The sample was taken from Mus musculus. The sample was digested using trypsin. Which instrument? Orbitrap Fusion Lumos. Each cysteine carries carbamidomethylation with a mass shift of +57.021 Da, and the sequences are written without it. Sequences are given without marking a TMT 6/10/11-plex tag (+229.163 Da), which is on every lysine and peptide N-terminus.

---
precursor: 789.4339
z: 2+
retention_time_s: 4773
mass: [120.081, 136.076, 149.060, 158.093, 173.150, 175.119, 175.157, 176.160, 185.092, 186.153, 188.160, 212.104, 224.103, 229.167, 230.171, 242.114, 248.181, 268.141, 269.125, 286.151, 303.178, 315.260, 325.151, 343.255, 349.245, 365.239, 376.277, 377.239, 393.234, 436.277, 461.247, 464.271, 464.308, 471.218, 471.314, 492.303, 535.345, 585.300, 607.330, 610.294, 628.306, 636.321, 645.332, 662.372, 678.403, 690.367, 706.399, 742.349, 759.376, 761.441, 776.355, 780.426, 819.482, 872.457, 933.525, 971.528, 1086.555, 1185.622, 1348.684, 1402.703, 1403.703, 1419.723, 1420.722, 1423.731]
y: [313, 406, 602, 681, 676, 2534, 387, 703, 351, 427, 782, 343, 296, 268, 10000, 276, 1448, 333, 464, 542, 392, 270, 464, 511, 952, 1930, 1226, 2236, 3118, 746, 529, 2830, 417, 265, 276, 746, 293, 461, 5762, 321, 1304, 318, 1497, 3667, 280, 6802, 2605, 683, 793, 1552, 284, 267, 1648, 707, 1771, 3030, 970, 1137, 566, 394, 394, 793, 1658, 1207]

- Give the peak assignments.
  Y immonium 136.076
y1-NH3 158.093
y1 175.119
int(PS) 185.092
int(NP) 212.104
int(PSG-H2O) 224.103
whole tag 230.171
int(PSG) 242.114
y2-NH3 286.151
y2 303.178
a1 365.239
b1 393.234
y4 461.247
a2 464.308
int(PSGTQ) 471.218
b2 492.303
b3 607.330
y6-NH3 628.306
y6 645.332
a4 678.403
b4 706.399
y7-NH3 742.349
y7 759.376
precursor-H2O 2+ 780.426
b5 819.482
y8 872.457
b6 933.525
y9 971.528
y10 1086.555
y11 1185.622

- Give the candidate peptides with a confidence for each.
  YVDVLNPSGTQR
Confidence in the match: high, 99%

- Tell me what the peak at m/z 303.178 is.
  m/z 303.178 is due to y2, that is, the last 2 residues (QR), charge 1+.

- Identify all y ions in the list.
  y1, y2, y4, y6, y7, y8, y9, y10 and y11.